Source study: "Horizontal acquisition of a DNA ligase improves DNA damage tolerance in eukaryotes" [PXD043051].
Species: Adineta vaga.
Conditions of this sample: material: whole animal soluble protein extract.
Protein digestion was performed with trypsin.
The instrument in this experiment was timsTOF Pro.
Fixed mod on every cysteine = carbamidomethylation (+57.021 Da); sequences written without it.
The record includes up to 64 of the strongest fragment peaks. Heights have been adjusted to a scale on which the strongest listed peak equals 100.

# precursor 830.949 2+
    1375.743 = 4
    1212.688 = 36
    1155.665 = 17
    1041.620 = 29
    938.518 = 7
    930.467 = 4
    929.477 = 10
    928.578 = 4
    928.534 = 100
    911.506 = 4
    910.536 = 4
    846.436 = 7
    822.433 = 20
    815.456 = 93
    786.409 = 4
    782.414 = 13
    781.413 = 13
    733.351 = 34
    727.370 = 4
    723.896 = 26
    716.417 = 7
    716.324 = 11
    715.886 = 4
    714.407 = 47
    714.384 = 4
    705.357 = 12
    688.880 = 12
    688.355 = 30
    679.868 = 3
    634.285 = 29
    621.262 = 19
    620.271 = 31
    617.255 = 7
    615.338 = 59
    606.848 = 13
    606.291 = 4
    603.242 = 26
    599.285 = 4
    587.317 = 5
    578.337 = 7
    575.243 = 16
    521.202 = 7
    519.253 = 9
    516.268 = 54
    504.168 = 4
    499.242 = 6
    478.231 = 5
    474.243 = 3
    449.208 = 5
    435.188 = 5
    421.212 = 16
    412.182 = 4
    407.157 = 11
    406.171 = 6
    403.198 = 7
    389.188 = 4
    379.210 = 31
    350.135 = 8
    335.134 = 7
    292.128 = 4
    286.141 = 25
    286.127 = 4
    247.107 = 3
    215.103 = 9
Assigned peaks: y3 at 379.210 | y4 at 516.268 | y5 at 615.338 | y6 at 714.407 | y7 at 815.456 | y8 at 928.534 | y9 at 1041.620 | y10 at 1155.665 | y10 2+ at 578.337 | y11 at 1212.688 | y11 2+ at 606.848 | y12 at 1375.743 | y13 2+ at 723.896 | y14 2+ at 781.413 | b2 at 215.103 | b3 at 286.141 | b4 at 449.208 | b6 at 620.271 | b7 at 733.351 | b8 at 846.436 | y4-NH3 at 499.242 | y8-H2O at 910.536 | y8-NH3 at 911.506 | y12-NH3 2+ at 679.868 | b6-NH3 at 603.242 | b7-NH3 at 716.324 | b9-H2O at 929.477 | b9-NH3 at 930.467 | a4 at 421.212 | a7 at 705.357 | parent-NH3 2+ at 822.433 | int AYG at 292.128 | int YGN at 335.134 | int DAY at 350.135 | int AYGN at 406.171 | int DAYG at 407.157
Match: VDAYGNILTVVHGFR
Probability: 0.99
Modifications: none
Chemical formula: C76H117N21O21
Backbone bonds with an ion: 12 of 14
Order taken from the database: G13-R15